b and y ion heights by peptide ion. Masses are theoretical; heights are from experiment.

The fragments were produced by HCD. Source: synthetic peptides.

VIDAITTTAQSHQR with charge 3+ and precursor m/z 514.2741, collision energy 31
175.12 100 y1
213.16 430 b2
303.18 140 y2
328.19 280 b3
363.69 50 y6 2+
399.22 160 b4
414.21 180 y7 2+
440.24 130 y3
464.73 260 y8 2+
512.31 20 b5
515.26 889 y9 2+
527.27 300 y4
571.80 370 y10 2+
607.32 270 y11 2+
655.33 310 y5
664.83 999 y12 2+
721.37 180 y13 2+
726.36 420 y6
827.41 440 y7
928.46 450 y8
1029.51 619 y9
1142.59 40 y10

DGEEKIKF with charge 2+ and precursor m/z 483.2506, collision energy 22
166.09 639 y1
173.06 120 b2
294.18 240 y2
302.10 190 b3
332.71 20 y5 2+
397.23 110 y6 2+
400.71 330 b7 2+
407.27 80 y3
425.74 999 y7 2+
431.14 120 b4
535.36 120 y4
559.24 100 b5
664.40 190 y5
672.32 390 b6
793.45 40 y6
800.41 250 b7

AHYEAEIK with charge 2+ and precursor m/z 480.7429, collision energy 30
147.11 390 y1
209.10 999 b2
260.20 330 y2
372.17 200 b3
389.24 50 y3
445.22 490 y7 2+
460.28 140 y4
501.21 120 b4
572.25 130 b5
589.32 140 y5
701.29 380 b6
752.38 649 y6
814.37 60 b7
889.44 20 y7

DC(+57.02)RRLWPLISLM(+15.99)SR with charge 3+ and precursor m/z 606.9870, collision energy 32
175.12 749 y1
294.64 500 b4 2+
351.18 250 b5 2+
444.22 749 b6 2+
466.77 500 y8 2+
549.29 500 b8 2+
609.30 999 y5
649.35 749 b10 2+
705.89 500 b11 2+
722.39 999 y6
779.41 500 b12 2+
932.52 749 y8

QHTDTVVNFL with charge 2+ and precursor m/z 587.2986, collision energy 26
132.10 70 y1
266.12 40 b2
279.17 529 y2
341.66 40 b6 2+
367.17 20 b3
391.20 140 b7 2+
393.21 110 y3
448.22 220 b8 2+
482.20 20 b4
492.28 30 y4
521.75 120 b9 2+
583.25 110 b5
682.32 689 b6
781.38 599 b7
895.43 999 b8
1042.50 130 b9

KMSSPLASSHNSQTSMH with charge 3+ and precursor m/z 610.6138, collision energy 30
156.08 999 y1
260.14 110 b2
287.12 140 y2
347.17 50 b3
374.15 90 y3
434.21 60 b4
471.20 140 y8 2+
475.20 90 y4
513.76 80 b10 2+
514.71 60 y9 2+
531.26 10 b5
558.23 70 y10 2+
570.78 140 b11 2+
593.75 120 y11 2+
603.26 40 y5
614.29 60 b12 2+
644.34 50 b6
650.29 40 y12 2+
678.32 50 b13 2+
690.29 230 y6
698.82 529 y13 2+
715.38 50 b7
728.85 60 b14 2+
742.33 170 y14 2+
772.36 110 b15 2+
785.85 669 y15 2+
802.41 30 b8
804.33 230 y7
837.88 80 b16 2+
851.37 559 y16 2+
889.44 70 b9
941.39 70 y8
1026.50 10 b10
1028.42 50 y9
1115.45 100 y10
1186.49 50 y11
1299.57 20 y12

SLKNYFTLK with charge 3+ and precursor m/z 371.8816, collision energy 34
147.11 999 y1
181.13 30 y3 2+
201.12 140 b2
222.13 20 b4 2+
260.20 410 y2
329.22 70 b3
361.24 599 y3
443.26 430 b4
457.26 40 y7 2+
508.31 230 y4
606.32 230 b5
671.38 70 y5
785.42 140 y6
913.51 20 y7

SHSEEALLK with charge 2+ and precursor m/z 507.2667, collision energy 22
147.11 230 y1
225.10 829 b2
260.20 150 y2
312.13 40 b3
444.32 30 y4
463.75 220 y8 2+
570.22 30 b5
573.36 30 y5
641.25 110 b6
702.40 110 y6
754.34 310 b7
789.44 999 y7
867.42 240 b8

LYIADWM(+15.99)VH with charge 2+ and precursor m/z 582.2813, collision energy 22
156.08 40 y1
255.15 20 y2
277.15 909 b2
390.24 210 b3
402.18 40 y3
444.21 270 y7 2+
461.28 50 b4
525.74 90 y8 2+
576.30 40 b5
588.26 120 y4
703.29 310 y5
774.32 839 y6
887.41 999 y7
1050.47 90 y8

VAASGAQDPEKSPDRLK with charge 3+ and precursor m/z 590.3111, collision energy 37
147.11 30 y1
171.11 999 b2
242.15 120 b3
260.20 20 y2
314.69 10 y5 2+
329.18 20 b4
358.21 10 y6 2+
416.30 240 y3
422.26 40 y7 2+
486.78 20 y8 2+
531.32 20 y4
535.30 490 y9 2+
592.82 90 y10 2+
628.38 340 y5
656.85 110 y11 2+
692.36 110 y12 2+
715.41 420 y6
720.88 330 y13 2+
764.39 480 y14 2+
799.91 440 y15 2+
835.43 250 y16 2+
843.50 220 y7
972.55 60 y8
1069.60 869 y9
1184.63 120 y10
1312.69 40 y11

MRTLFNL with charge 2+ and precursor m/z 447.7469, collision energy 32
132.10 300 y1
246.14 110 y2
288.15 110 b2
382.20 20 b6 2+
389.20 200 b3
502.28 999 b4
649.35 769 b5
763.39 749 b6

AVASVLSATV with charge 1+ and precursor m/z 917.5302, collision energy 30
171.11 441 b2
219.13 186 y2
242.15 558 b3
329.18 999 b4
428.25 790 b5
541.33 302 b6
628.37 163 b7